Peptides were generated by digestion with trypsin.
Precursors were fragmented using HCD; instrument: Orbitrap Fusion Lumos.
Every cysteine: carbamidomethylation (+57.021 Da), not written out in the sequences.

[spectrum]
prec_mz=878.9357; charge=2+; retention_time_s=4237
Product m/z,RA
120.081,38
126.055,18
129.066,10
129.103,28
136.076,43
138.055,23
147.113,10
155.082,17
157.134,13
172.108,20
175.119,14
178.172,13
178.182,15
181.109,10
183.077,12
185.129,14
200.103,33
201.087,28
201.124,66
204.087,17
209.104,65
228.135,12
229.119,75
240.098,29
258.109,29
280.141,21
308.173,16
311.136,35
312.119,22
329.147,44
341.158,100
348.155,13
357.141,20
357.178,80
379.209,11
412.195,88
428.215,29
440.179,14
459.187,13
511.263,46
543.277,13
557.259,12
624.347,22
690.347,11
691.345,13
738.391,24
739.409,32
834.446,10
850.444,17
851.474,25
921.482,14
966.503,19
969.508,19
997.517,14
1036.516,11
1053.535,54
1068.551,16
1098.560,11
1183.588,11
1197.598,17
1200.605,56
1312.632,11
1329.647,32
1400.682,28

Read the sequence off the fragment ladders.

Since the precursor at m/z 878.9357 has charge 2+, its neutral mass is 1755.857 Da.

y series, reading in from the C-terminus, initial value water plus a proton (19.018):
y 341.158: +322.140 = an open gap
y 412.195: +71.037 = A
y 511.263: +99.068 = V
y 624.347: +113.084 = L/I
y 738.391: +114.044 = N
y 851.474: +113.083 = L/I
y 966.503: +115.029 = D
y 1053.535: +87.032 = S
y 1200.605: +147.070 = F
y 1329.647: +129.042 = E
y 1400.682: +71.035 = A
From: last y ion; to: whole peptide (MH+); difference: 356.18 = an open gap

b ions read from the N-terminal end; the starting point is a proton (1.007):
b2 229.119: +228.112 = a mass that would fit D + L/I, or E + V, or M + P
b3 357.178: +128.059 = Q
b4 428.215: +71.037 = A
b5 557.259: +129.044 = E

These singly charged ions give only part of the sequence: <228.112>QAEFSDLNLVA<322.140>. L is written for L/I.

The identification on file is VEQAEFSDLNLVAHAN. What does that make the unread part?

VE weighs 228.111, for the gap of 228.112.
HAN weighs 322.139, for the gap of 322.140.
Whole peptide: calculated 1755.843 Da, measured 1755.857.

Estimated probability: 99%
Peak assignments: {"120.081": "immonium F", "172.108": "int QA-CO", "181.109": "int AH-CO", "183.077": "int AE-H2O", "200.103": "int QA", "201.087": "int AE", "201.124": "a2", "209.104": "int AH", "228.135": "int LN", "229.119": "b2", "240.098": "int EQ-H2O", "258.109": "int EQ", "280.141": "int AHA", "308.173": "int VAH", "311.136": "int EQA-H2O", "329.147": "int EQA", "341.158": "y3", "348.155": "int AEF", "357.178": "b3", "379.209": "int VAHA", "412.195": "y4", "428.215": "b4", "511.263": "y5", "557.259": "b5", "624.347": "y6", "738.391": "y7", "834.446": "y8-NH3", "851.474": "y8", "966.503": "y9", "1036.516": "y10-NH3", "1053.535": "y10", "1183.588": "y11-NH3", "1200.605": "y11", "1312.632": "y12-NH3", "1329.647": "y12", "1400.682": "y13"}